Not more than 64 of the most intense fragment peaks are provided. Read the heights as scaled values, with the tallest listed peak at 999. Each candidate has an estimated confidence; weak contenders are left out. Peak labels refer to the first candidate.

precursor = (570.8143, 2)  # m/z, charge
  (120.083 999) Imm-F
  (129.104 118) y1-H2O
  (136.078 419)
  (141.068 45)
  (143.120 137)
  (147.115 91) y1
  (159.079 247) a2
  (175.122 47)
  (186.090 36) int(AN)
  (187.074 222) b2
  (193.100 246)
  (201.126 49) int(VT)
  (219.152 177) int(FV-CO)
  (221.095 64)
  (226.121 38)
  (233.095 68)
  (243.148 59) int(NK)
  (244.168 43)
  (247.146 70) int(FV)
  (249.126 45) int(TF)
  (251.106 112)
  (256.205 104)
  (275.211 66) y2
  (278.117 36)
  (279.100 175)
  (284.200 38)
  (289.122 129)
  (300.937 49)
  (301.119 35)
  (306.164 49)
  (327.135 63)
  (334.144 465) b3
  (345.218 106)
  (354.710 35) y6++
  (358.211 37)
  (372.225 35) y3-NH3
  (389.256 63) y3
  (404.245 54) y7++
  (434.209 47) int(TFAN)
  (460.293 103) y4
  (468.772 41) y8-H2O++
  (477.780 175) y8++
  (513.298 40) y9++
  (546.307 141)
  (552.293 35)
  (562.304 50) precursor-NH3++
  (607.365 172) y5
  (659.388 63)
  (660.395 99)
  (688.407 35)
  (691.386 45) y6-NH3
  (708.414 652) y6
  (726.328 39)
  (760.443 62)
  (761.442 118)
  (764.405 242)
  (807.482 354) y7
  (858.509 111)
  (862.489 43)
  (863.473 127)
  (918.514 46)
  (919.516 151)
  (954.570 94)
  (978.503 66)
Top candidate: DAFVTFANKK
Match confidence: 0.99
Formula: C53H81N13O15; Calculated monoisotopic mass: 1139.5975 Da; Mass error: +14.5 ppm; Matched intensity: 56%; Measured neutral mass: 1139.614 Da
Apparently also in the isolation window: YDVGFNTPTK, charge 2, m/z 571.29; its peaks: b2 279.100, y3 345.218, y7 764.405, y8 863.473, y9 978.503

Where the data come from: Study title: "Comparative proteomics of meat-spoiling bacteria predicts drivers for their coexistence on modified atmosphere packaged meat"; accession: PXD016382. Sample details: material: bacterial cells; medium: meat simulation medium; time: exponential growth phase. Digestion: trypsin. The fragmentation method was HCD, and the measurements were made on Q Exactive HF-X.